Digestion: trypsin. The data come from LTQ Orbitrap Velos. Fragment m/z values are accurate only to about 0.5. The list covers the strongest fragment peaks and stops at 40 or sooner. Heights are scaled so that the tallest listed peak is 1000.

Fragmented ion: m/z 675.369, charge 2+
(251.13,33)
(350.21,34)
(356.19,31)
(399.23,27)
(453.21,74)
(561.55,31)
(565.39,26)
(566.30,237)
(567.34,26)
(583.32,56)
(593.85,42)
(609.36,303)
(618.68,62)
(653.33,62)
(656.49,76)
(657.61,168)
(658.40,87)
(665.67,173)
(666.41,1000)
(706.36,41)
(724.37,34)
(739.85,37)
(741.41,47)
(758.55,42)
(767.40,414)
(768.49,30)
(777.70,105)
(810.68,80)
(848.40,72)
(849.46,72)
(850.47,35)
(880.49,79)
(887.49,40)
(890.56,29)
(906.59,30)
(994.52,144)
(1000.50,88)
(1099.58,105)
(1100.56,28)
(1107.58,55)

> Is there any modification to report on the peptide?
Reportable modification: yes; a heavy SILAC label on R12.

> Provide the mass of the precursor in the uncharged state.
Subtract 1.00728 from the m/z and multiply the result by 2: 1348.723 Da.

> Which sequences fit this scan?
QNINLSAPIMSR[Label:13C(6)], 0.99

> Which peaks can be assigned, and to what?
251.13,y2-NH3
356.19,b3
399.23,y3
453.21,b4-NH3
565.39,b5-H2O
566.30,b5-NH3
567.34,b5-NH3 isotope
583.32,b5
609.36,y5
653.33,b6-NH3
666.41,precursor-H2O 2+
724.37,b7-NH3
741.41,b7
767.40,y7
768.49,y7 isotope
880.49,y8
994.52,y9
1107.58,y10

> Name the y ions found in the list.
y3, y5, y7, y8, y9 and y10.

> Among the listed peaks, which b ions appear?
b3, b5 and b7.

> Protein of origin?
DNA replication licensing factor MCM6 (MCM6, Q14566), residues 518 to 529.

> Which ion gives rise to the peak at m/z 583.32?
The annotation at m/z 583.32 is b5, which stands for the first 5 residues (QNINL), charge 1+.